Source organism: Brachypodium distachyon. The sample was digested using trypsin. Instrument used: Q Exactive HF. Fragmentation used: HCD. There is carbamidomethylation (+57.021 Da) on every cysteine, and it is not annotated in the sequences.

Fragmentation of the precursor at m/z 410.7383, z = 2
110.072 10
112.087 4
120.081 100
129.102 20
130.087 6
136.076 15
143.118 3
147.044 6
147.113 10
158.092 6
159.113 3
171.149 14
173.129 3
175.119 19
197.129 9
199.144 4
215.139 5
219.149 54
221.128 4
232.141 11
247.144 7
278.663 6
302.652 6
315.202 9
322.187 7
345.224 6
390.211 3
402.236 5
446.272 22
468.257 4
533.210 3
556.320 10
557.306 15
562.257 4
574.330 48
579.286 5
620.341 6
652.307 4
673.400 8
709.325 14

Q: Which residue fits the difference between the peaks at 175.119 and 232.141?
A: Measured gap 57.022 versus residue mass 57.021: a match to glycine (G).

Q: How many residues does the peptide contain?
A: It contains 7 residues.

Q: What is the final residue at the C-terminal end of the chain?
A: It is arginine (R).

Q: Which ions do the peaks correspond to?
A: y1 +R 175.119, y2 +G 232.141, y3 +L 345.224, y4 +T 446.272, y5 +Q 574.330, y6 +V 673.400, b2 +FV 247.144, y1-NH3 158.092, y5-H2O 556.320, y5-NH3 557.306, y5-H2O^2 278.663, a2 219.149, TL-H2O internal 197.129, TL internal 215.139, imm R-NH3 112.087, imm F 120.081

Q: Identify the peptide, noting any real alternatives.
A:
* FVQTLGR, 0.99

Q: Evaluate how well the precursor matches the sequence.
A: Using the theoretical m/z of 410.7374, one obtains an error of +2.1 ppm.

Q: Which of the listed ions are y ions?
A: y1, y2, y3, y4, y5 and y6.

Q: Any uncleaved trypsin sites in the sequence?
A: None were missed.

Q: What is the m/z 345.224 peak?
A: m/z 345.224 is identified as y3, representing the last 3 residues (LGR), charge 1+.